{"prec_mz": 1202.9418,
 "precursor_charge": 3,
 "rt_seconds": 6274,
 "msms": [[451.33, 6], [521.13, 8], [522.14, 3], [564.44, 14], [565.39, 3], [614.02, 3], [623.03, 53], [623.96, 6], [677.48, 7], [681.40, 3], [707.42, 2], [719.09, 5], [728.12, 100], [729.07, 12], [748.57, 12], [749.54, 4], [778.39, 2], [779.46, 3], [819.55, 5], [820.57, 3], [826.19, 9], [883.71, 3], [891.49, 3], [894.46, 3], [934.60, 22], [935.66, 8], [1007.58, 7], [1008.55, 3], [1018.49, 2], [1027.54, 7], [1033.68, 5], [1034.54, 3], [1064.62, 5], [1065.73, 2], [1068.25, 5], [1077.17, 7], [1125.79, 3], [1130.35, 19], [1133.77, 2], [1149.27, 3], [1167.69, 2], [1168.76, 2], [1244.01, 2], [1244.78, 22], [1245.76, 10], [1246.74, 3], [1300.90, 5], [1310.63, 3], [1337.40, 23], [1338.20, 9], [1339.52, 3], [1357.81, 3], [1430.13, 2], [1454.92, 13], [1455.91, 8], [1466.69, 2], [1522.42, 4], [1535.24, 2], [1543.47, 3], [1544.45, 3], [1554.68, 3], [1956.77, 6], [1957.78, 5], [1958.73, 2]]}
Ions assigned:
- y1, 451.33
- y2, 564.44
- y2+i, 565.39
- y9^2, 623.03
- y3, 677.48
- y11^2, 728.12
- y4, 748.57
- y4+i, 749.54
- b4, 779.46
- y5, 819.55
- y5+i, 820.57
- y13^2, 826.19
- y14^2, 883.71
- b5, 894.46
- y6, 934.60
- y6+i, 935.66
- b6, 1007.58
- b6+i, 1008.55
- y7, 1033.68
- y7+i, 1034.54
- b7, 1064.62
- b7+i, 1065.73
- b17^2, 1077.17
- y19^2, 1149.27
- y9, 1244.78
- y9+i, 1245.76
- y22^2, 1300.90
- b9, 1310.63
- b22^2, 1337.40
- y10, 1357.81
- b24^2, 1430.13
- y11, 1454.92
- y11+i, 1455.91
- b26^2, 1522.42
- b11, 1554.68
- b15, 1956.77
- b15+i, 1957.78
Possible sequences:
  [+304.2071]-TMLEDLGMDDEGDDDPVPLPNVN[+0.9840]AAILK[+304.2071] | 95%
Modifications: a TMTpro tag on the N-terminus, deamidation on N23 and a TMTpro tag on K28; Chemical formula: C143[13C]14H254N32[15N]4O55S2; Monoisotopic mass: 3605.7978 Da; Precursor error: +1.6 ppm; Bond coverage: 18 of 27; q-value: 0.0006; Measured neutral mass: 3605.804 Da; Residues whose order the peaks leave open: T1-E4, M8-D9, D10-E11, G12-D14, P16-V17, P20-N21

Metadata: Sample from Homo sapiens. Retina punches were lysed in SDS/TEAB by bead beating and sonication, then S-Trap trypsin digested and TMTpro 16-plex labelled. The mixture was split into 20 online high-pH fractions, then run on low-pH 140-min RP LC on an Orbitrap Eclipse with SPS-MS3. Conditions of this sample: material: retina (macular punch inferior to fovea); mixed in multiplex: post-mortem interval 12 h and 18 h, 7 donors; fraction: high pH fraction 22% acetonitrile. Protease used: trypsin. The peptide ions were fragmented by CID; the mass spectrometer was Orbitrap Eclipse. Fragment m/z values are accurate only to about 0.5.